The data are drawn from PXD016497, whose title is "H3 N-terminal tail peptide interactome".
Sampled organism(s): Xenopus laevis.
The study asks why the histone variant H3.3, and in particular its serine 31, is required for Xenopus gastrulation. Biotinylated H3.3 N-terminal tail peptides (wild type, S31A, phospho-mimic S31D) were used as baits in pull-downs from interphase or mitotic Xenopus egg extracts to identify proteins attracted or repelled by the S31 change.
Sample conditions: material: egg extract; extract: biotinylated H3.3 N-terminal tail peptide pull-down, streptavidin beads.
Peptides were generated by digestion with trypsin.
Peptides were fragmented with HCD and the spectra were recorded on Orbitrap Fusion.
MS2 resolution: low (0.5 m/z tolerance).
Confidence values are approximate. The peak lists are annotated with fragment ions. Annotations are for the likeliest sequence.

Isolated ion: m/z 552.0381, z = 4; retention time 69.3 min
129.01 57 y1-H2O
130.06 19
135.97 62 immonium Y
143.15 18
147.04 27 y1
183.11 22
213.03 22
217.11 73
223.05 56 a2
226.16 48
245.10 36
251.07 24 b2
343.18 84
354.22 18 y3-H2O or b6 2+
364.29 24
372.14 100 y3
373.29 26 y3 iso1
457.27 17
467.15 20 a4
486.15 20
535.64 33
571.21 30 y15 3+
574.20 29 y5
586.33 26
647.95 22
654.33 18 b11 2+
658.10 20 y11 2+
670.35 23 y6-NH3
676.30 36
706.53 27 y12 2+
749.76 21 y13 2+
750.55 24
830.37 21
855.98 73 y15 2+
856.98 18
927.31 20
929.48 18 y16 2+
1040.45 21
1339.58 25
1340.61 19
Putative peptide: YSPFPDSPLFRNPISDPKK (secure)
PTMs: none
Molecular formula: C103H153N25O29
Error: -1.5 ppm
Intensity explained: 50%
Backbone bonds with an ion: 10 of 18
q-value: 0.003
Observed mass: 2204.123 Da